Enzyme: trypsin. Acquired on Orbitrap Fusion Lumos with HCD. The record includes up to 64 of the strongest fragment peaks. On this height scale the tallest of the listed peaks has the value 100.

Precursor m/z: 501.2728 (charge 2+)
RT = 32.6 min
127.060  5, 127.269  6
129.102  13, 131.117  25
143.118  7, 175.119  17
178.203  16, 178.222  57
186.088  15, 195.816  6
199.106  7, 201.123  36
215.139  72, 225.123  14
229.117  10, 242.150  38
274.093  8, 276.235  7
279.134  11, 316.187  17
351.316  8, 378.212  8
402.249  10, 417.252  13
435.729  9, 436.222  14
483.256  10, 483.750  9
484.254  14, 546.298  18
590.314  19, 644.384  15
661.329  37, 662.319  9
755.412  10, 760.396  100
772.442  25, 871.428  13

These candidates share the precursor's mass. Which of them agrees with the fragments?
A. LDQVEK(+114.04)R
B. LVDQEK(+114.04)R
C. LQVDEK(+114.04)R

Candidate C.

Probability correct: 99%
Fragment ions:
760.396	y5
242.150	b2
661.329	y4
546.298	y3
175.119	y1
436.222	y6-NH3²⁺
225.123	b2-NH3
871.428	y6-NH3
417.252	y2
435.729	y6-H2O²⁺